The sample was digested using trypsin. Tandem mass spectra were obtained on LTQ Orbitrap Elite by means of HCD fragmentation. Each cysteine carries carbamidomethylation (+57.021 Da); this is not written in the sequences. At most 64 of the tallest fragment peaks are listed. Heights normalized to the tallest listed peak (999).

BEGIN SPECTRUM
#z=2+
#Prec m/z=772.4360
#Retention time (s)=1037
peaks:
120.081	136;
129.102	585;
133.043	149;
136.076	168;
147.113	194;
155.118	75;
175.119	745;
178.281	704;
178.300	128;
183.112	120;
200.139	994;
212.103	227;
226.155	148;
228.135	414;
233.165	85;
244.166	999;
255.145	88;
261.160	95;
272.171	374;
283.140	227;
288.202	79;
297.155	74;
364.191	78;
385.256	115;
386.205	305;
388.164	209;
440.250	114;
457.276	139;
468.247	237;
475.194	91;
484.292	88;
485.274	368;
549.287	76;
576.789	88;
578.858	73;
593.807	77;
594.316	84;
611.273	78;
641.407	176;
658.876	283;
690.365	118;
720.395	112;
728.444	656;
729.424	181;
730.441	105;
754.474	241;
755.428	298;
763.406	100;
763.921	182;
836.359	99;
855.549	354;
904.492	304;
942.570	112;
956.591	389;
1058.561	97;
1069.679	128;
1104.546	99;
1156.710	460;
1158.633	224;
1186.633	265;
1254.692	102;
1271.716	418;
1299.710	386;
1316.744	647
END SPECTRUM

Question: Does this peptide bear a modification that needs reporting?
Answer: No.

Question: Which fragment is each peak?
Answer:
175.12,y1 +R
272.17,y2 +P
385.26,y3 +I
641.41,y5 +QK
855.55,y7 +TI
956.59,y8 +T
1069.68,y9 +L
1156.71,y10 +S
578.86,y10++
1316.74,y11 +C
658.88,y11++
228.14,b2 +NI
388.16,b3 +C
475.19,b4 +S
255.15,y2-NH3
1299.71,y11-NH3
1254.69,b11-H2O
200.14,a2
763.92,precursor-NH3++
133.04,immonium C(cam)

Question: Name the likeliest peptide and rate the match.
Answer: NICSLTTIQKIPR (confidence 0.99)

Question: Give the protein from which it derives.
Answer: WD repeat domain phosphoinositide-interacting protein 2 (Wipi2, Q80W47), residues 314 to 326.

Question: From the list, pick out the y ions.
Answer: y1, y2, y3, y5, y7, y8, y9, y10 and y11.

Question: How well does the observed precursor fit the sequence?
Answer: Theoretical m/z 772.4349; mass error +1.5 ppm.

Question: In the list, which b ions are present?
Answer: b2, b3 and b4.